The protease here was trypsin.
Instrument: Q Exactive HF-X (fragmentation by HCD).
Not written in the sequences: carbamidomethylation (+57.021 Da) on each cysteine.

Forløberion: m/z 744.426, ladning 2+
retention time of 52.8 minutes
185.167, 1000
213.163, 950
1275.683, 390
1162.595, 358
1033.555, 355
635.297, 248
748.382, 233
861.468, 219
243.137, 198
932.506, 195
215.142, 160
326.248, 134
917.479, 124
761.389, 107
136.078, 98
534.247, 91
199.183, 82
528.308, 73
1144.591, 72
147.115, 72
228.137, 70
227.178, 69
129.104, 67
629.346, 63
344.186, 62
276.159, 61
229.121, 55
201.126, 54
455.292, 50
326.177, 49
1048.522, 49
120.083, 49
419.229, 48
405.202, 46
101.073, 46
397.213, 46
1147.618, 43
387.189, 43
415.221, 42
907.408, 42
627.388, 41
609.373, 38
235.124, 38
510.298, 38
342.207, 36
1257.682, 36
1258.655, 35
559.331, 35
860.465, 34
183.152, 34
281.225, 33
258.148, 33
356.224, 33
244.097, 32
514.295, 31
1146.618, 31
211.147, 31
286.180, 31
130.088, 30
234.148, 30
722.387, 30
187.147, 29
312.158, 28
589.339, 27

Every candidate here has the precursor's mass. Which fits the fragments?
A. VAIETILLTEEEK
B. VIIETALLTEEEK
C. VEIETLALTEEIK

B, namely VIIETALLTEEEK.

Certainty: very high, 99%
Labelled peaks:
129.104,y1-H2O
130.088,y1-NH3
147.115,y1
185.167,a2
187.147,int LT-CO
199.183,int II-CO
213.163,b2
215.142,int LT
227.178,int II
243.137,int IE
258.148,y2-H2O
276.159,y2
286.180,int TAL
326.177,int IET-H2O
326.248,b3
344.186,int IET
356.224,int IIE
387.189,y3-H2O
405.202,y3
415.221,int IETA
455.292,b4
534.247,y4
609.373,b6-H2O
629.346,y11-H2O(2+)
635.297,y5
748.382,y6
861.468,y7
932.506,y8
1033.555,y9
1144.591,y10-H2O
1162.595,y10
1257.682,y11-H2O
1258.655,y11-NH3
1275.683,y11